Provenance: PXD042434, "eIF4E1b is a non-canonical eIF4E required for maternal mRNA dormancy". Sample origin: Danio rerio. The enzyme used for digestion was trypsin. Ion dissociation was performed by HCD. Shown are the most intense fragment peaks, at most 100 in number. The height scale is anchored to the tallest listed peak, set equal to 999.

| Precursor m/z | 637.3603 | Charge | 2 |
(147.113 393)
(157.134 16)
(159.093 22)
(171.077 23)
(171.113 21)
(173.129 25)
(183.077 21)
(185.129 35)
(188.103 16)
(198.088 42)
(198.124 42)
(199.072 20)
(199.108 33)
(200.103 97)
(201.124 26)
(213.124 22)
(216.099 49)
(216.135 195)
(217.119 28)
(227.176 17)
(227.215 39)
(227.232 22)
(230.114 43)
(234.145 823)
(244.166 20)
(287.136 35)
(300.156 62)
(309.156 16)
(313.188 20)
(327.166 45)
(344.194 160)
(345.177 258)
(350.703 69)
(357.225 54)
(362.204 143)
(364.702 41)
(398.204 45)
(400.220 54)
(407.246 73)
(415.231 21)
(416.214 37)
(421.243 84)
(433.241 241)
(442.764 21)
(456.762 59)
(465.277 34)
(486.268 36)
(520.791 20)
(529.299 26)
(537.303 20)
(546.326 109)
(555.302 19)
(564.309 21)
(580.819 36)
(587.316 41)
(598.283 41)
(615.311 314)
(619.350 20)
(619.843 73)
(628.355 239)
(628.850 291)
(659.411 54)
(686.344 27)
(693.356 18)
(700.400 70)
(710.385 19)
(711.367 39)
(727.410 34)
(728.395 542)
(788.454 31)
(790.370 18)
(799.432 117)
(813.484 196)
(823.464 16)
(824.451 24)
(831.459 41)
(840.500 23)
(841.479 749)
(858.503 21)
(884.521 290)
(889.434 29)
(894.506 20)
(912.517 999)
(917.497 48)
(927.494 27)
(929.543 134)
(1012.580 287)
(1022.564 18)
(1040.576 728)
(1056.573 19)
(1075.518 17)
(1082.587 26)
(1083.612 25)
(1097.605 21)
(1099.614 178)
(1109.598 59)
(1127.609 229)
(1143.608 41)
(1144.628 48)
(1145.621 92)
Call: LSREEILAQSK
Posterior probability: 99%
Molecular formula: C54H96N16O19 | Calculated mass: 1272.7038 Da | Protein's organism: Danio rerio | Precursor neutral mass: 1272.706 Da
Identified fragments: {"y1": 147.113, "y2": 234.145, "y3": 362.204, "y4": 433.241, "y5": 546.326, "y6": 659.411, "y7": 788.454, "y8": 917.497, "y9(2+)": 537.303, "y10(2+)": 580.819, "b2": 201.124, "b3": 357.225, "b4": 486.268, "b5": 615.311, "b6": 728.395, "b6(2+)": 364.702, "b7": 841.479, "b7(2+)": 421.243, "b8": 912.517, "b8(2+)": 456.762, "b9": 1040.576, "b9(2+)": 520.791, "b10": 1127.609, "b10(2+)": 564.309, "y2-H2O": 216.135, "y2-NH3": 217.119, "y3-H2O": 344.194, "y3-NH3": 345.177, "y4-H2O": 415.231, "y4-NH3": 416.214, "y5-NH3": 529.299, "y9-NH3": 1056.573, "y10-NH3": 1143.608, "b5-NH3": 598.283, "b6-H2O": 710.385, "b6-NH3": 711.367, "b7-H2O": 823.464, "b7-NH3": 824.451, "b8-H2O": 894.506, "b9-H2O": 1022.564, "b10-H2O": 1109.598, "b10-H2O(2+)": 555.302, "a2": 173.129, "a5": 587.316, "a6": 700.400, "a7": 813.484, "a8": 884.521, "a9": 1012.580, "a10": 1099.614, "prec-H2O(2+)": 628.355, "prec-NH3(2+)": 628.850, "internal LA-CO": 157.134, "internal LA": 185.129, "internal QS-CO": 188.103, "internal QS-H2O": 198.088, "internal AQ": 200.103, "internal QS": 216.099, "internal IL": 227.176, "internal AQS": 287.136, "internal LAQ": 313.188, "internal LAQS": 400.220}